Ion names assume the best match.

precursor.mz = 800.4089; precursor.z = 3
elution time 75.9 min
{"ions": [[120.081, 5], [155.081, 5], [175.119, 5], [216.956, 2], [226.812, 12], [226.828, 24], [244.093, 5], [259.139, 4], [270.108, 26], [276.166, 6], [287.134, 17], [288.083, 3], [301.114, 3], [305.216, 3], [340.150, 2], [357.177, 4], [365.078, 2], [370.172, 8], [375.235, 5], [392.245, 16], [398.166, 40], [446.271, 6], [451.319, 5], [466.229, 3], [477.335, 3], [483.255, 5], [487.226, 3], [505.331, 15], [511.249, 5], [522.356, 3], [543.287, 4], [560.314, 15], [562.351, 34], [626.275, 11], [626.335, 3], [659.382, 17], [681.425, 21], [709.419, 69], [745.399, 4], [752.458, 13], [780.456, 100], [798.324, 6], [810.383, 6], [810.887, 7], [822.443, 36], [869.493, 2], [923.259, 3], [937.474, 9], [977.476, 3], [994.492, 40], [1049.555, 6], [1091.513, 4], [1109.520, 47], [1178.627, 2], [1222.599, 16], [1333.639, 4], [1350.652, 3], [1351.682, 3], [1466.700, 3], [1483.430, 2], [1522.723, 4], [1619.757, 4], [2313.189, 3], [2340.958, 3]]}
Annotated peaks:
* 175.119 = y1+ +R
* 276.166 = y2+ +T
* 375.235 = y3+ +V
* 446.271 = y4+ +A
* 560.314 = y5+ +N
* 659.382 = y6+ +V
* 822.443 = y7+ +Y
* 937.474 = y8+ +D
* 994.492 = y9+ +G
* 1109.520 = y10+ +D
* 1222.599 = y11+ +L
* 1350.652 = y12+ +Q
* 1522.723 = y14+ +GD
* 1619.757 = y15+ +P
* 810.383 = y15++
* 392.245 = b1+ +[TMTpro]-S
* 505.331 = b2+ +I
* 562.351 = b3+ +G
* 709.419 = b4+ +F
* 780.456 = b5+ +A
* 1049.555 = b8+ +PGD
* 259.139 = y2-NH3+
* 543.287 = y5-NH3+
* 977.476 = y9-NH3+
* 1091.513 = y10-H2O+
* 1333.639 = y12-NH3+
* 477.335 = a2+
* 681.425 = a4+
* 752.458 = a5+
* 155.081 = internal-PG
* 244.093 = internal-DQ
* 270.108 = internal-PGD
* 288.083 = internal-DGD
* 301.114 = internal-GDQ
* 357.177 = internal-DQL
* 398.166 = internal-PGDQ
* 511.249 = internal-PGDQL
* 626.275 = internal-PGDQLD
* 120.081 = F immonium
* 305.216 = whole tag
* 810.887 = y15++ isotope
Suggested sequence: [TMTpro]-SIGFAPGDQLDGDYVNAVTR 99%
Formula: C99[13C]7H164N26[15N]2O35 | Calculated monoisotopic mass: 2398.2089 Da | Intensity explained: 84% | Cleavages seen: 18 of 19 | Precursor neutral mass: 2398.205 Da | Specificity: one end was not made by the enzyme

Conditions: Protease: trypsin. Tandem mass spectra were obtained on Orbitrap Fusion Lumos.